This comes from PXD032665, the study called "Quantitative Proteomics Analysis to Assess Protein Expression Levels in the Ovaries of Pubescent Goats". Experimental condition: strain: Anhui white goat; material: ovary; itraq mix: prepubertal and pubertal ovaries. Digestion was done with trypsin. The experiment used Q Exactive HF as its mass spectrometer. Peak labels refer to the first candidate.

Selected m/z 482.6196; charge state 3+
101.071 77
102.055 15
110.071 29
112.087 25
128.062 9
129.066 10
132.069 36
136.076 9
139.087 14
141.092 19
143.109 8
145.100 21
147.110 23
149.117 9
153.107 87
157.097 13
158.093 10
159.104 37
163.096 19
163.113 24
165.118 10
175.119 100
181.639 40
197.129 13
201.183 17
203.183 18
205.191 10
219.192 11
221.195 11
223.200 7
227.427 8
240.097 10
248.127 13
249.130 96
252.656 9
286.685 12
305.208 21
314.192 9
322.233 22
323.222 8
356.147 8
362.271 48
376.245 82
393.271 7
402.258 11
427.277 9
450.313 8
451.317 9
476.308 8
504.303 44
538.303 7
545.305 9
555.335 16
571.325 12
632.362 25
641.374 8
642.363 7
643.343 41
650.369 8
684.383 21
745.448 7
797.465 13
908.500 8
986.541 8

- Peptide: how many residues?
  Residues: 9.

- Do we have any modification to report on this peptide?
  Yes. To report: an iTRAQ 8-plex tag on the N-terminus.

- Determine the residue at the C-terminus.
  R, arginine.

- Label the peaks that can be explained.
  y1 at 175.119, b1 at 376.245, immonium Q at 101.071, b2 at 504.303, immonium R-17 at 112.087, b3 at 632.362, y5-17 at 684.383, y4-17 at 555.335, immonium E at 102.055, y6-17 at 797.465, y4^2 at 286.685, y1-17 at 158.093, y2-17 at 314.192, y3-17 at 427.277, a2 at 476.308, b4 at 745.448

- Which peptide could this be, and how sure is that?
  [iTRAQ8plex]-AQQLEQIRR (confidence 99%)

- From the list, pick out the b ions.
  b1, b2, b3 and b4.

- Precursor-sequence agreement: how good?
  Compared with the calculated m/z (482.6212), the error amounts to -3.3 ppm.

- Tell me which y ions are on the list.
  y1 and y4.

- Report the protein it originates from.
  Inositol-3-phosphate synthase 1 (ISYNA1, A0A452FRH9), residues 201 to 209.